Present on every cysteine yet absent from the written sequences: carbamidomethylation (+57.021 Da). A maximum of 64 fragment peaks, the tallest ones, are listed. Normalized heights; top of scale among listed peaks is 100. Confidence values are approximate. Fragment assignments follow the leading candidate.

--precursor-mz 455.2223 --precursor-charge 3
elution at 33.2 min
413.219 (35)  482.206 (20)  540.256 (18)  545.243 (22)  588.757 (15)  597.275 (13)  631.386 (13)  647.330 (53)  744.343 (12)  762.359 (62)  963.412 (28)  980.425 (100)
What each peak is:
  482.206 y7-NH3++
  540.256 y8++
  588.757 y9-NH3++
  597.275 y9++
  647.330 y5
  744.343 y6-H2O
  762.359 y6
  963.412 y7-NH3
  980.425 y7
Plausible peptides:
  GLNVW[+31.9898]DSFTHR (confidence 90%)
Chemical formula: C60H86N18O19; Theoretical neutral mass: 1362.6317 Da; Matched intensity: 82%; Bonds covered: 5 of 10; Residues the ladder does not order: G1-L2, S7-R11

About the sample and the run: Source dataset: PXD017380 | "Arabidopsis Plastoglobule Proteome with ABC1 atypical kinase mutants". Sample organism: Arabidopsis thaliana. Enzyme used for proteolysis: trypsin. Spectra were acquired on Q Exactive.